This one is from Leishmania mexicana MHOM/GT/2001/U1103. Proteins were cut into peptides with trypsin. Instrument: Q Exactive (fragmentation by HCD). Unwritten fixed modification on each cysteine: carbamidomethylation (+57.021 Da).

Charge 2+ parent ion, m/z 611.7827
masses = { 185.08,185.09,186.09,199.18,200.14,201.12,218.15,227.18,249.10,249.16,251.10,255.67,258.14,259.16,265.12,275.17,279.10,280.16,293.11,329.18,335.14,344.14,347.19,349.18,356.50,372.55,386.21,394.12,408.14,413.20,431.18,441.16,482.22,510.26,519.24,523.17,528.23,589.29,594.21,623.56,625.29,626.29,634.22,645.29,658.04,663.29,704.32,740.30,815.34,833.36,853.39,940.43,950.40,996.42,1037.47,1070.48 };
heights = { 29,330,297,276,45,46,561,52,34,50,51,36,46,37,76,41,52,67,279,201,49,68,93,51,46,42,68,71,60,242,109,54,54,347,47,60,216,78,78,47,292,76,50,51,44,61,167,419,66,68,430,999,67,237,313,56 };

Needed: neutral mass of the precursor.
Subtract 1.00728 from the m/z and multiply the result by 2: 1221.551 Da.

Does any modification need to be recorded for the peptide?
None to report.

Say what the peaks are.
218.15 -> y2, 347.19 -> y3, 510.26 -> y4, 625.29 -> y5, 740.30 -> y6, 853.39 -> y7, 940.43 -> y8, 1037.47 -> y9, 519.24 -> y9++, 186.09 -> b2, 200.14 -> y2-H2O, 201.12 -> y2-NH3, 329.18 -> y3-H2O, 185.09 -> int. PS, 251.10 -> int. DY-CO, 265.12 -> int. YE-CO, 279.10 -> int. DY, 293.11 -> int. YE, 344.14 -> int. LDD, 394.12 -> int. DDY, 408.14 -> int. DYE, 413.20 -> int. PSLD, 523.17 -> int. DDYE, 528.23 -> int. PSLDD

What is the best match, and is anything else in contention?
* ANPSLDDYEAK - 0.99

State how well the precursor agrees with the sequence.
The theoretical value, m/z 611.7829, yields a relative error of -0.4 ppm.

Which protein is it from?
Dynein heavy chain, cytoplasmic (LMXM_25_0980, E9AXH6), residues 1127 to 1137.